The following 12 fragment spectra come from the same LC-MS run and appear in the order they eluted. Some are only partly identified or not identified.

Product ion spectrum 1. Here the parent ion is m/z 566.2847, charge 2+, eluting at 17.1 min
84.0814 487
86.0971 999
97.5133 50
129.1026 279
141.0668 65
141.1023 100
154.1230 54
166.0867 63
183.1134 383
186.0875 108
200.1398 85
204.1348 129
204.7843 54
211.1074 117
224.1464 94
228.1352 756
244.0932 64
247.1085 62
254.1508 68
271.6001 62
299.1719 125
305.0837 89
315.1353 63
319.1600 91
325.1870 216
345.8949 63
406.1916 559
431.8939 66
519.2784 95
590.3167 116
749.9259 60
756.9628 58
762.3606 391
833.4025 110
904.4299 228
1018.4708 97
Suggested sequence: LNAAGDAISD(cam)K, 70%; or LNAAGDAISDK(cam), 5%
These differ only in where the modification sits.
What each peak is, taking the likeliest candidate: y2 at 319.1600 | y3 at 406.1916 | y4 at 519.2784 | y5 at 590.3167 | y7 at 762.3606 | y8 at 833.4025 | y9 at 904.4299 | y10 at 1018.4708 | b2 at 228.1352 | b3 at 299.1719 | y1-18 at 129.1026 | b2-17 at 211.1074 | a2 at 200.1398 | NA internal at 186.0875 | AGD internal at 244.0932 | Imm-K-17 at 84.0814 | Imm-L/I at 86.0971

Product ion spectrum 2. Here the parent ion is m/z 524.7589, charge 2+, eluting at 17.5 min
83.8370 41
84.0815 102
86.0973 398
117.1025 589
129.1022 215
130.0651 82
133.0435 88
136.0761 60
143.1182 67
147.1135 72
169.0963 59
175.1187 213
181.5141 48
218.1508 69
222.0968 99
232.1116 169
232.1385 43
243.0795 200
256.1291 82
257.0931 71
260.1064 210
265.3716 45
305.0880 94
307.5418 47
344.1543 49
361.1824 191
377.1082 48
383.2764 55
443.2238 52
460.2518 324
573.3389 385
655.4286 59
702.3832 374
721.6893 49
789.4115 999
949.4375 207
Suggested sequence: VC(cam)SELVE(cam)R, 75%
What each peak is: y1 at 175.1187 | y2 at 361.1824 | y3 at 460.2518 | y4 at 573.3389 | y5 at 702.3832 | y6 at 789.4115 | y7 at 949.4375 | b2 at 260.1064 | y2-17 at 344.1543 | y3-17 at 443.2238 | a2 at 232.1116 | Imm-L/I at 86.0973 | Imm-C(cam) at 133.0435

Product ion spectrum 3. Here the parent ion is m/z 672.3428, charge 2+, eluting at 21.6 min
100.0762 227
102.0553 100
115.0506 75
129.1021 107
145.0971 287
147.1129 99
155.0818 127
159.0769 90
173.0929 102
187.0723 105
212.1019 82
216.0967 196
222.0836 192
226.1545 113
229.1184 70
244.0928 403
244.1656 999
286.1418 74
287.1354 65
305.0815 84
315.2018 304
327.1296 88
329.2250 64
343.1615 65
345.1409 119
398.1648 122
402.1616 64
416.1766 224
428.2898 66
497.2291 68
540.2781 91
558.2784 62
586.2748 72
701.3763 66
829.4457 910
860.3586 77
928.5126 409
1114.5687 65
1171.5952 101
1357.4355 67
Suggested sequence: ATGGEVGASS(fo)ALAPK, 45%; or ATGGEVGAS(fo)SALAPK, 45%
These differ only in where the modification sits.
Source protein: 60S ribosomal protein L12 (SMACR_04007, A0A8S8ZKE5)
Protein positions: 17-31
What each peak is, taking the likeliest candidate: y1 at 147.1129 | y2 at 244.1656 | y3 at 315.2018 | y4 at 428.2898 | y7 at 701.3763 | y9 at 829.4457 | y10 at 928.5126 | y12 at 1114.5687 | y13 at 1171.5952 | b2 at 173.0929 | b4 at 287.1354 | b5 at 416.1766 | y1-18 at 129.1021 | y2-18 at 226.1545 | b2-18 at 155.0818 | b3-18 at 212.1019 | b5-18 at 398.1648 | b6-18 at 497.2291 | a2 at 145.0971 | GG internal at 115.0506 | TG internal at 159.0769 | GE internal at 187.0723 | TGG internal at 216.0967 | EV internal at 229.1184 | GGE internal at 244.0928 | GEV internal at 286.1418 | GGEV internal at 343.1615 | TGGE internal at 345.1409 | Imm-E at 102.0553

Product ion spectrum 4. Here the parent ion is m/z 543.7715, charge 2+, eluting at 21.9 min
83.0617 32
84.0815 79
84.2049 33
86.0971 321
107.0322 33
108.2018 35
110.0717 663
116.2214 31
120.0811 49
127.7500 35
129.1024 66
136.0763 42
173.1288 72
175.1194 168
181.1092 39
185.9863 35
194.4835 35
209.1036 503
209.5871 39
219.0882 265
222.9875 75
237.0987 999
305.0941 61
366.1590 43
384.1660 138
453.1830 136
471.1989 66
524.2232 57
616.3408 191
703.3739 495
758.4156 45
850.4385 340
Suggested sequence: (fo)-AHFSAPSSVR, 40%
What each peak is: y1 at 175.1194 | y6 at 616.3408 | y7 at 703.3739 | y8 at 850.4385 | b2 at 237.0987 | b3 at 384.1660 | b4 at 471.1989 | b2-18 at 219.0882 | b3-18 at 366.1590 | b4-18 at 453.1830 | b5-18 at 524.2232 | a2 at 209.1036 | Imm-H at 110.0717 | Imm-F at 120.0811

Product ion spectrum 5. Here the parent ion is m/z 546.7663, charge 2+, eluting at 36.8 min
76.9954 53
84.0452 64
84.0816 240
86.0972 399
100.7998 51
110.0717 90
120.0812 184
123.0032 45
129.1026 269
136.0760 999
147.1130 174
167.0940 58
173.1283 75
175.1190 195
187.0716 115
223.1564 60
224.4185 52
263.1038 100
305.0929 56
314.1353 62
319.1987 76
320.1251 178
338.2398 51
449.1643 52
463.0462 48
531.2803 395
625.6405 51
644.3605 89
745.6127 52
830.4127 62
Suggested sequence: (fo)-AYGELPDTAK, 90%
Modifications: formylation on the N-terminus
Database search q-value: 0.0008
Source protein: Eukaryotic translation initiation factor 1A (SMACR_05206, A0A8S8ZUY7)
Protein positions: 105-114
Order not shown by the fragments: A1-Y2, P6-D7, T8-A9
What each peak is: y1 at 147.1130 | y3 at 319.1987 | y5 at 531.2803 | y6 at 644.3605 | y8 at 830.4127 | b2 at 263.1038 | b3 at 320.1251 | b4 at 449.1643 | y1-18 at 129.1026 | GE internal at 187.0716 | PDT internal at 314.1353 | Imm-E-18 at 84.0452 | Imm-K-17 at 84.0816 | Imm-L/I at 86.0972 | Imm-Y at 136.0760

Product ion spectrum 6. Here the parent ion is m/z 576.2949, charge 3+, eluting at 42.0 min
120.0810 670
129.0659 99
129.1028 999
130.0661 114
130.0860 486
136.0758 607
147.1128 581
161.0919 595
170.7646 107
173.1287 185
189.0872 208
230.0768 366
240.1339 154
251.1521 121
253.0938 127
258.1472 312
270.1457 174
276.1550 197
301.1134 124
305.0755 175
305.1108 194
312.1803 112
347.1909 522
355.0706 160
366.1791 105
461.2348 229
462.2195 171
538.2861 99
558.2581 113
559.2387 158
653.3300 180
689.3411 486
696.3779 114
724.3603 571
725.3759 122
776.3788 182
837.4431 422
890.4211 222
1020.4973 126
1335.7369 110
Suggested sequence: TSVLHDALNSINN(deam)AEK, 75%; or TSVLHDALNSIN(deam)NAEK, 25%
These differ only in where the modification sits.
Source protein: 40S ribosomal protein S22 (SMACR_02193, A0A8S8ZTY7)
Protein positions: 4-19
What each peak is, taking the likeliest candidate: y1 at 147.1128 | y2 at 276.1550 | y3 at 347.1909 | y4 at 462.2195 | y6 at 689.3411 | y7 at 776.3788 | y8 at 890.4211 | b2 at 189.0872 | b6 at 653.3300 | b7 at 724.3603 | b8 at 837.4431 | y1-18 at 129.1028 | y1-17 at 130.0860 | y2-18 at 258.1472 | y2-17^2 at 130.0661 | y5-18 at 558.2581 | y5-17 at 559.2387 | b3-18 at 270.1457 | a2 at 161.0919 | NN(deam) internal at 230.0768 | LH internal at 251.1521 | HD internal at 253.0938 | NN(deam)A internal at 301.1134 | LHD internal at 366.1791

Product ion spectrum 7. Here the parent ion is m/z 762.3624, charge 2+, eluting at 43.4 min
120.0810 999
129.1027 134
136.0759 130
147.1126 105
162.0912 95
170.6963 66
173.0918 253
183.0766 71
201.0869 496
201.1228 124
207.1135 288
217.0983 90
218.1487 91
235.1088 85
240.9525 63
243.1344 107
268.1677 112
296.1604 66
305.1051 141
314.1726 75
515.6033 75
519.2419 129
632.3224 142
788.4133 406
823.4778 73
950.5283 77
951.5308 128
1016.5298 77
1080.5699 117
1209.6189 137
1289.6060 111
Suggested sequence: FSSDADLGVIED(cam)AK, 40%; or FSSDADLGVIE(cam)DAK, 35%
These differ only in where the modification sits.
What each peak is, taking the likeliest candidate: y1 at 147.1126 | y2 at 218.1487 | y4 at 519.2419 | y5 at 632.3224 | y7 at 788.4133 | y9 at 1016.5298 | y12 at 1289.6060 | b2 at 235.1088 | y1-18 at 129.1027 | y2-17 at 201.1228 | b2-18 at 217.0983 | a2 at 207.1135 | IE internal at 243.1344 | Imm-F at 120.0810

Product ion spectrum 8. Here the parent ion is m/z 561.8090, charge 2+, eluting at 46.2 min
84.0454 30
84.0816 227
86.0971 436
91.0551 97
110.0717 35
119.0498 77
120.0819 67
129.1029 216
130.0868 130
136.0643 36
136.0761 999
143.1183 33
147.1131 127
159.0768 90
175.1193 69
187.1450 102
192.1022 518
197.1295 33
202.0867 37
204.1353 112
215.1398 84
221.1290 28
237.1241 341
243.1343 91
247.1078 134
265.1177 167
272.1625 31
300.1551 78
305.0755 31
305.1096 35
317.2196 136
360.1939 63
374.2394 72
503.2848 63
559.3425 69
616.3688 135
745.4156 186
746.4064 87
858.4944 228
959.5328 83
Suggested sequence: YTLELE(cam)GLK, 65%
What each peak is: y1 at 147.1131 | y3 at 317.2196 | y4 at 503.2848 | y5 at 616.3688 | y6 at 745.4156 | y7 at 858.4944 | y8 at 959.5328 | b2 at 265.1177 | y1-18 at 129.1029 | y1-17 at 130.0868 | b2-18 at 247.1078 | b3-18 at 360.1939 | a2 at 237.1241 | TL-28 internal at 187.1450 | TL-18 internal at 197.1295 | TL internal at 215.1398 | LE internal at 243.1343 | LE(cam)-28 internal at 272.1625 | LE(cam) internal at 300.1551 | Imm-E-18 at 84.0454 | Imm-K-17 at 84.0816 | Imm-L/I at 86.0971 | Imm-Y at 136.0761

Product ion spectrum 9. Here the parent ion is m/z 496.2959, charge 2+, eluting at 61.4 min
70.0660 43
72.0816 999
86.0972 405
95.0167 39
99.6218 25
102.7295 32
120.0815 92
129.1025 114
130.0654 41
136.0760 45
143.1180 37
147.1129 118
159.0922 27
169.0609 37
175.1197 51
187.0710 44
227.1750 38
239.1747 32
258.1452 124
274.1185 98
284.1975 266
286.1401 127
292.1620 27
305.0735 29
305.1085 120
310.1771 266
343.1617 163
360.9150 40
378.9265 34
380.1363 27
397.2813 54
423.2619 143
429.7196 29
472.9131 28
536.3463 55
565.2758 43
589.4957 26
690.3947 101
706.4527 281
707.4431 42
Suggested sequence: (fo)-SAVGIIIYK, 85%
Modifications: formylation on the N-terminus
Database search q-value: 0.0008
Source protein: Uncharacterized protein (SMACR_05393, A0A8S8ZQY0)
Protein positions: 70-78
Order not shown by the fragments: S1-A2
What each peak is: y1 at 147.1129 | y2 at 310.1771 | y3 at 423.2619 | y4 at 536.3463 | y6 at 706.4527 | b2 at 187.0710 | b3 at 286.1401 | b4 at 343.1617 | y1-18 at 129.1025 | b2-18 at 169.0609 | a3 at 258.1452 | II internal at 227.1750 | GII internal at 284.1975 | GIII internal at 397.2813 | Imm-V at 72.0816 | Imm-L/I at 86.0972 | Imm-Y at 136.0760

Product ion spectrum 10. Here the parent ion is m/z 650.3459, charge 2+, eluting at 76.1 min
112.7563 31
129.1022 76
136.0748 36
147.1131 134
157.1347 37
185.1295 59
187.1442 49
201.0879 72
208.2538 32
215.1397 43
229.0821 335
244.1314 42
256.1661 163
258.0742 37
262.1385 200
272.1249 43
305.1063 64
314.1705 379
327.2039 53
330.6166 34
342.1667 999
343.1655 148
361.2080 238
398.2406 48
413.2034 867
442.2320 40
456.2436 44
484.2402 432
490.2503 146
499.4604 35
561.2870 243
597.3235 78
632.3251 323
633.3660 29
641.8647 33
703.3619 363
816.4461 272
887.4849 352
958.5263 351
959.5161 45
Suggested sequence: (fo)-EALAALAAAEVDK, 90%
Modifications: formylation on the N-terminus
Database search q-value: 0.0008
Source protein: CipC-like antibiotic response protein (SMACR_04397, A0A8S8ZT46)
Protein positions: 102-114
Order not shown by the fragments: E1-A2
What each peak is: y1 at 147.1131 | y2 at 262.1385 | y3 at 361.2080 | y4 at 490.2503 | y5 at 561.2870 | y6 at 632.3251 | y7 at 703.3619 | y8 at 816.4461 | y9 at 887.4849 | y10 at 958.5263 | b2 at 229.0821 | b3 at 342.1667 | b4 at 413.2034 | b5 at 484.2402 | b6 at 597.3235 | y1-18 at 129.1022 | y2-18 at 244.1314 | a2 at 201.0879 | a3 at 314.1705 | a5 at 456.2436 | AL-28 internal at 157.1347 | AL internal at 185.1295 | ALA internal at 256.1661 | AAE internal at 272.1249 | ALAA internal at 327.2039

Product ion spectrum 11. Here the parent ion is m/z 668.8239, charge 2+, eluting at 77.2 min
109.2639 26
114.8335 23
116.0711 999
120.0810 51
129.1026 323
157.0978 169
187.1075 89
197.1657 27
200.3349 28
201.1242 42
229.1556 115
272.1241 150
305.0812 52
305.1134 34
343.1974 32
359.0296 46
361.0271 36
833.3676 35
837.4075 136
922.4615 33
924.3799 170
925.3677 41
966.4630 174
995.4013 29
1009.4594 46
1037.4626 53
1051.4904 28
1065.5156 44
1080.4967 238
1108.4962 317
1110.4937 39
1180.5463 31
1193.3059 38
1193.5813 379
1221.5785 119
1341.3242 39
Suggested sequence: GVDVEIEC(cam)IALP with a sodium ion in place of a proton (+21.982 Da) (unlocalised), 90%
Source protein: Uncharacterized protein (SMACR_08484, A0A8S9A3U1)
Protein positions: 151-162
What each peak is: y1 at 116.0711 | y2 at 229.1556 | y7 at 837.4075 | y8 at 966.4630 | y9 at 1065.5156 | y10 at 1180.5463 | b2 at 157.0978 | b3 at 272.1241 | b8 at 924.3799 | b9 at 1037.4626 | b10 at 1108.4962 | b11 at 1221.5785 | a2 at 129.1026 | a9 at 1009.4594 | a10 at 1080.4967 | a11 at 1193.5813

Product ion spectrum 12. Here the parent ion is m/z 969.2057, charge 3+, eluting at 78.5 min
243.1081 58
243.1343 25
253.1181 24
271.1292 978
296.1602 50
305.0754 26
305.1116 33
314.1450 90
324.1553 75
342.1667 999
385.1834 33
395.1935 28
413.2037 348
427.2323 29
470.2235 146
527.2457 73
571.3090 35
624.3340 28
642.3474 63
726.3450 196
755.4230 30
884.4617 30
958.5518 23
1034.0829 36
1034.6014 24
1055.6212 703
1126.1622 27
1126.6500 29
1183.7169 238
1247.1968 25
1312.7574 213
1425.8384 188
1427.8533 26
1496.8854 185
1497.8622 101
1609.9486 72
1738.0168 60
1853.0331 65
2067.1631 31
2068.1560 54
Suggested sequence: (fo)-IEAAGGQAITLDQLALEKPTGANTLLLR, 90%
Modifications: formylation on the N-terminus
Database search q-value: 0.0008
Source protein: Large ribosomal subunit protein uL15/eL18 domain-containing protein (SMACR_06165, A0A8S8ZWQ9)
Protein positions: 60-87
Order not shown by the fragments: I1-E2, T10-L11, T20-R28
What each peak is: y9 at 958.5518 | y10 at 1055.6212 | y11 at 1183.7169 | y12 at 1312.7574 | y13 at 1425.8384 | y14 at 1496.8854 | y15 at 1609.9486 | y16 at 1738.0168 | y17 at 1853.0331 | y19 at 2067.1631 | y19^2 at 1034.0829 | y21^2 at 1126.1622 | y24^2 at 1247.1968 | b2 at 271.1292 | b3 at 342.1667 | b4 at 413.2037 | b5 at 470.2235 | b6 at 527.2457 | b8 at 726.3450 | b2-18 at 253.1181 | b3-18 at 324.1553 | b4-18 at 395.1935 | a2 at 243.1343 | GGQ internal at 243.1081 | AGGQ internal at 314.1450 | y19+i at 2068.1560

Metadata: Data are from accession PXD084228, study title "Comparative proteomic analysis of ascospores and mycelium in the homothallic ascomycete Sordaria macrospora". The origin of the sample is Sordaria macrospora. Sample details: genotype: wild type; medium: SWG medium. Cleaved with trypsin. Peptides were fragmented with HCD and the spectra were recorded on Q Exactive HF.